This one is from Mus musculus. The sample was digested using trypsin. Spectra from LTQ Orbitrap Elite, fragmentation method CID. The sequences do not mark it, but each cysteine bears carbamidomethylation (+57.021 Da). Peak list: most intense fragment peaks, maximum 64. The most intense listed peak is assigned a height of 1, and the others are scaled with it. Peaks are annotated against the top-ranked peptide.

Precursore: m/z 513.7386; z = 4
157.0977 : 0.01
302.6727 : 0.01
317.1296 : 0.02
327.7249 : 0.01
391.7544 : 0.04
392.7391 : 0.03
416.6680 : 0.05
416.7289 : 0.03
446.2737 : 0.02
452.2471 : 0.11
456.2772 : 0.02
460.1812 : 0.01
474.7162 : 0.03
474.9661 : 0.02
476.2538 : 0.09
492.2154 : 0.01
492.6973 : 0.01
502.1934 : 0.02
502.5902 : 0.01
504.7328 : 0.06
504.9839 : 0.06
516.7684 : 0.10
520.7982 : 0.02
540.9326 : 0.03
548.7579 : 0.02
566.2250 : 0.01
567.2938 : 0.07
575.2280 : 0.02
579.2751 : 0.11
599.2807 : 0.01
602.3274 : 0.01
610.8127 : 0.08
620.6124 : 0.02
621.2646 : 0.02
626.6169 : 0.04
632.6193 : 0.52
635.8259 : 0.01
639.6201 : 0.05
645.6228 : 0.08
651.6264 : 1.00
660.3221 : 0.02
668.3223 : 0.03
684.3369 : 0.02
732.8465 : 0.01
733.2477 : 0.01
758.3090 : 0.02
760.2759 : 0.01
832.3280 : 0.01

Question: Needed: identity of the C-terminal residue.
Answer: Residue: arginine (R).

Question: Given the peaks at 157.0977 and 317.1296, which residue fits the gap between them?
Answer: The two peaks differ by 160.0319; this matches cysteine (C) with carbamidomethylation, residue mass 160.0306.

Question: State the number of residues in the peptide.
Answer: A total of 17 residues.

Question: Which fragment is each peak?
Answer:
302.6727	y4(2+)
416.7289	y6(2+) +VE
452.2471	y7(2+) +A
516.7684	y8(2+) +E
567.2938	y9(2+) +T
610.8127	y10(2+) +S
668.3223	y11(2+) +D
732.8465	y12(2+) +E
540.9326	y13(3+) +R
579.2751	y14(3+) +D
632.6193	y15(3+) +C
474.7162	y15(4+)
651.6264	y16(3+) +G
157.0977	b2 +VG
317.1296	b3 +C
832.3280	b7
416.6680	b7(2+)
460.1812	b8(2+) +S
575.2280	b10(2+) +TE
626.6169	b16(3+)
502.1934	b9-NH3(2+)
566.2250	b10-H2O(2+)
474.9661	y15(4+) 13C

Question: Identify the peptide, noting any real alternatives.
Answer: VGCDREDSTEAVECLRR
Reliability: 0.99